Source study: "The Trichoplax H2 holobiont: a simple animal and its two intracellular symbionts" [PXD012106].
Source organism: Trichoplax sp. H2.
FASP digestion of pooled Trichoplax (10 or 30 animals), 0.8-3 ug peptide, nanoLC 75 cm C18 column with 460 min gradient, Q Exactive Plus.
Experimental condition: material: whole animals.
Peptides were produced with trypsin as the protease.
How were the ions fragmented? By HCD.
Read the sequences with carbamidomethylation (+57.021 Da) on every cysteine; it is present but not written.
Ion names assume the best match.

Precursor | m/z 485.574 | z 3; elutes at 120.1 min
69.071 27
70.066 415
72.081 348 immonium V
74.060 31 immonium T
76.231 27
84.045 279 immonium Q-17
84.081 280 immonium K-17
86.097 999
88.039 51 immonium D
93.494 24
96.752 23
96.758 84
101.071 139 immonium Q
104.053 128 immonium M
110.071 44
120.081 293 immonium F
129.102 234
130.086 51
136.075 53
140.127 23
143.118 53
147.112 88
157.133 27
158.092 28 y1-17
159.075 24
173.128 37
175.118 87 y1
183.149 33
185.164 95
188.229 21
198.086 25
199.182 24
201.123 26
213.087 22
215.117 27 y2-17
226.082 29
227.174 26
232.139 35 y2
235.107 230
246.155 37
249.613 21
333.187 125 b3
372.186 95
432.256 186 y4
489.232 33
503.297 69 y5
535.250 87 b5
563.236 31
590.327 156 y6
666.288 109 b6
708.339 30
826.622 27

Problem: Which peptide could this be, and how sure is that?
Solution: KGFSDMAQSAVTGR
P(correct): 0.99

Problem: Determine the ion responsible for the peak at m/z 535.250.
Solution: Ion: b5. m/z: 535.250. Corresponds to the first 5 residues (KGFSD), charge 1+.

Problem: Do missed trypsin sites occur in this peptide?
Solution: Cleavage did not occur after K1; the total is 1.

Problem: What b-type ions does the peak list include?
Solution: b3, b5 and b6.